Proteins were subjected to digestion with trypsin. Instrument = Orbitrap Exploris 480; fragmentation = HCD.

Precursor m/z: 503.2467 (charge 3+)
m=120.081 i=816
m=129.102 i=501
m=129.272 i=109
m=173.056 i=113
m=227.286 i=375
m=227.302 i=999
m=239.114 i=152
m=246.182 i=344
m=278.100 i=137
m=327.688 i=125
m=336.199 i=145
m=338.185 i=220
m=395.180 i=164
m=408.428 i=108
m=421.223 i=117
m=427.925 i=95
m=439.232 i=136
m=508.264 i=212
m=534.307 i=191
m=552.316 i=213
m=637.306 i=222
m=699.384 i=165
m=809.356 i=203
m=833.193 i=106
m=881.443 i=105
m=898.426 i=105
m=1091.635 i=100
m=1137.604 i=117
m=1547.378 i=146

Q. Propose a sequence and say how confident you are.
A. SLHTLFGDELC[Methylthio]KV - almost certain

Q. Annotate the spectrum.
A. 120.081 -> immonium F, 173.056 -> int. GD, 239.114 -> int. HT, 246.182 -> y(2), 278.100 -> int. C[Methylthio]K, 338.185 -> b(3), 395.180 -> y(3), 421.223 -> b(4)-H2O, 439.232 -> b(4), 508.264 -> y(4), 534.307 -> b(5)-H2O, 552.316 -> b(5), 637.306 -> y(5), 699.384 -> b(6), 809.356 -> y(7)